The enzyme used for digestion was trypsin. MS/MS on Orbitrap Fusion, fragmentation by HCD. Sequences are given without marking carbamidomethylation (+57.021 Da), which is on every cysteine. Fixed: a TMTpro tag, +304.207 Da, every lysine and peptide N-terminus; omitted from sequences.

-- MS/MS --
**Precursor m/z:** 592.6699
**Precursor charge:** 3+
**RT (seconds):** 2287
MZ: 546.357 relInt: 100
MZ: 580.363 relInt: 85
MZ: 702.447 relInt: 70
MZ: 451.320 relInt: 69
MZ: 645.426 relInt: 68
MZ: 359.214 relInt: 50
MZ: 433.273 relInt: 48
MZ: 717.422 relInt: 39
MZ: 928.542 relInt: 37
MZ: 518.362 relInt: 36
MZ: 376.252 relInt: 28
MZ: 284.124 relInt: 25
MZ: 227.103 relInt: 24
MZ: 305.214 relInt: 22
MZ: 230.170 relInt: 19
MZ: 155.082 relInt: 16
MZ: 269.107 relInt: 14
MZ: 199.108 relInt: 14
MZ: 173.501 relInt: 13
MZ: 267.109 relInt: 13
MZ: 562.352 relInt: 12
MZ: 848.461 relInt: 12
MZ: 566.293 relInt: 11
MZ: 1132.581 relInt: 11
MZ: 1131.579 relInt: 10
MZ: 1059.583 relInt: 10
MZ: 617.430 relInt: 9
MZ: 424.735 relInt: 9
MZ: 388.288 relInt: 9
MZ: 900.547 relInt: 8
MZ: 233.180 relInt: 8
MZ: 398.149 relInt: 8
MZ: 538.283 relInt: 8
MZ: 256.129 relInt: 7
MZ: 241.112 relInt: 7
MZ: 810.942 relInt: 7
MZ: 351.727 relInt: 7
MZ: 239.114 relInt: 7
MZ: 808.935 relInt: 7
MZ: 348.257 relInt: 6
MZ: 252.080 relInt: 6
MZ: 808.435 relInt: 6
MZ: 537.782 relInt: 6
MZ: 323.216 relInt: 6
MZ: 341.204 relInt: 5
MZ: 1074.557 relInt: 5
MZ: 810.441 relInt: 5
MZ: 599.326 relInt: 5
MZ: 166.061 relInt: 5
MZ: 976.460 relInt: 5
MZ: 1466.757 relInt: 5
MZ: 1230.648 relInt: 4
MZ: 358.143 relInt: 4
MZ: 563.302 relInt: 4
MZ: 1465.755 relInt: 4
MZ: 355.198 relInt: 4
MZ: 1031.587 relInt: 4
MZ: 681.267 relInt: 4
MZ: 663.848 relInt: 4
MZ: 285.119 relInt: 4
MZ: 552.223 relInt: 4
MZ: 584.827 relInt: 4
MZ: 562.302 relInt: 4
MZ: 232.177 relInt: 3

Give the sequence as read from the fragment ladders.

Charge 3+ and m/z 592.6699 put the neutral mass of the precursor at 1774.988 Da.

y series, read from the C-terminus, beginning at water plus a proton (19.018):
y1 451.320: +432.302 = K(+304.21)
y2 580.363: +129.043 = E
y3 717.422: +137.059 = H
y4 848.461: +131.039 = M
y6 1074.557: +226.096 = a gap consistent with E + P
y7 1131.579: +57.022 = G
y8 1230.648: +99.069 = V
Last y -> MH+ (whole peptide): 545.35 = a gap consistent with L/I + Q, after taking off the terminal +304.21

Reading from the N-terminal end, the b series starts at a proton (1.007):
b1 376.252: +375.245 = A with the terminal +304.21
b2 433.273: +57.021 = G
b3 546.357: +113.084 = L/I
b4 645.426: +99.069 = V
b5 702.447: +57.021 = G
b7 928.542: +226.095 = a gap consistent with E + P
b8 1059.583: +131.041 = M
Mass difference, last b ion to MH+ minus H2O: 698.40 = unidentified residues

Partial sequence: AGLVG(226.095 Da)MHEK. I and L are not distinguished.

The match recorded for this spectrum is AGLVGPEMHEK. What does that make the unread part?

226.095 Da is PE, whose residues add up to 226.095.
Its calculated mass is 1774.990 Da, and the precursor gives 1774.988.

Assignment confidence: near certain, 99%
Annotated peaks:
y1 451.320
y2 580.363
y3 717.422
y3^2 359.214
y4 848.461
y4^2 424.735
y6 1074.557
y6^2 537.782
y7 1131.579
y7^2 566.293
y8 1230.648
b1 376.252
b2 433.273
b3 546.357
b4 645.426
b5 702.447
b7 928.542
b8 1059.583
y2-H2O 562.352
a1 348.257
a3 518.362
a4 617.430
a7 900.547
a8 1031.587
int GP 155.082
int PE-CO 199.108
int PE 227.103
int HE-CO 239.114
int MH-CO 241.112
int HE 267.109
int MH 269.107
int GPE 284.124
int PEM 358.143
int EMH 398.149
tag ion 305.214
y6^2 iso1 538.283
y7 iso1 1132.581